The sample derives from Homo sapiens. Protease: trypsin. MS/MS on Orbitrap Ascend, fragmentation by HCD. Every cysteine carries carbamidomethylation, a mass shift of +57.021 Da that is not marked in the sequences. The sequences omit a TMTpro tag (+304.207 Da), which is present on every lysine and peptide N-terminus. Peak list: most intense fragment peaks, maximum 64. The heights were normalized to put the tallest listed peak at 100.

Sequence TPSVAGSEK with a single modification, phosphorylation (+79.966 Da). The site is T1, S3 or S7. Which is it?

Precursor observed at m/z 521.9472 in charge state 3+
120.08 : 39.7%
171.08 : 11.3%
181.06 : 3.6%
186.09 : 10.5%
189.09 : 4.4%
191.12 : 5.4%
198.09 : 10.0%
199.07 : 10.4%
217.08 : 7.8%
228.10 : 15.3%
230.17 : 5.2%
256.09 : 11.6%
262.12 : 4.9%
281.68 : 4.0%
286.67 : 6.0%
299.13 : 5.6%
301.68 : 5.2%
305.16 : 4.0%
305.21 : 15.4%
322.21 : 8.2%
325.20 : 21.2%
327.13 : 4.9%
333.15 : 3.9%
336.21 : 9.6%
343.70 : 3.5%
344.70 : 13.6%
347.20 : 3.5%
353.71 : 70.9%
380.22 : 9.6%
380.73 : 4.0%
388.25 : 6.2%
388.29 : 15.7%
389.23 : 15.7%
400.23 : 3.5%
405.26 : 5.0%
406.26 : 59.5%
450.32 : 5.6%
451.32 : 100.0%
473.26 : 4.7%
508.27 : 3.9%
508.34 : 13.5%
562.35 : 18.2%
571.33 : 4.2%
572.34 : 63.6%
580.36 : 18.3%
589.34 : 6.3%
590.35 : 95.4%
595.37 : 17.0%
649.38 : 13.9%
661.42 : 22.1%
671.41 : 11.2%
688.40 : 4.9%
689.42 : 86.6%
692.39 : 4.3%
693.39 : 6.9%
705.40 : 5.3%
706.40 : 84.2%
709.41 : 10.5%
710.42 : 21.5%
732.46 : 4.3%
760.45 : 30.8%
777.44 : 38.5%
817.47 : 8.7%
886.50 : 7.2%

S7 fits b3 at 590.35, b4 at 689.42 and b5 at 760.45; the alternative, S3, fails to. S7 fits b1 at 406.26, b3 at 590.35 and b4 at 689.42; the alternative, T1, fails to. The modified site is S7, giving TPSVAGS[Phospho]EK.

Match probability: 99%
Fragment annotation:
281.68 → y2-H2O^2
305.21 → cleaved tag
325.20 → y3-H3PO4^2
353.71 → y4-H3PO4^2
389.23 → y5-H3PO4^2
406.26 → b1
451.32 → y1
562.35 → a3
572.34 → b3-H2O
580.36 → y2
590.35 → b3
649.38 → y3-H3PO4
661.42 → a4
671.41 → b4-H2O
689.42 → b4
706.40 → y4-H3PO4
732.46 → a5
760.45 → b5
777.44 → y5-H3PO4
817.47 → b6
886.50 → b7-H3PO4